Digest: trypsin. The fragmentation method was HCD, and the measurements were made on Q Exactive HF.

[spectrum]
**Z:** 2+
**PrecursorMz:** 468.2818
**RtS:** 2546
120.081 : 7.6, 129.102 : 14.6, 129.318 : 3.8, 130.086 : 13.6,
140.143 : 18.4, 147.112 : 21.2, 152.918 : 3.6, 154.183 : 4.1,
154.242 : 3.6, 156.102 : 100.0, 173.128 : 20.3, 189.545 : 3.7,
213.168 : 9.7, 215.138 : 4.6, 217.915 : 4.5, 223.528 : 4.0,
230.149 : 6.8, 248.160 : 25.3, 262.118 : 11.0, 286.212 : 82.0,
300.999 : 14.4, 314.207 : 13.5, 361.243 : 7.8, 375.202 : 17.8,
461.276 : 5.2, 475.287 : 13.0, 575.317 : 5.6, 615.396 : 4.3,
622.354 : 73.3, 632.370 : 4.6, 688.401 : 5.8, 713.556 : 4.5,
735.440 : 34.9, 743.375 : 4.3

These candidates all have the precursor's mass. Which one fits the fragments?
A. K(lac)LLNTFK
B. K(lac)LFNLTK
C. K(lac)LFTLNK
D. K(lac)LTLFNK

It is B, K(lac)LFNLTK.

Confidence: probable
Matched peaks:
y1	147.112
y2	248.160
y3	361.243
y4	475.287
y5	622.354
y6	735.440
b2	314.207
b3	461.276
b4	575.317
b5	688.401
y1-H2O	129.102
y1-NH3	130.086
y2-H2O	230.149
a1	173.128
a2	286.212
internal-LT	215.138
internal-FN	262.118
internal-LFN	375.202
immonium F	120.081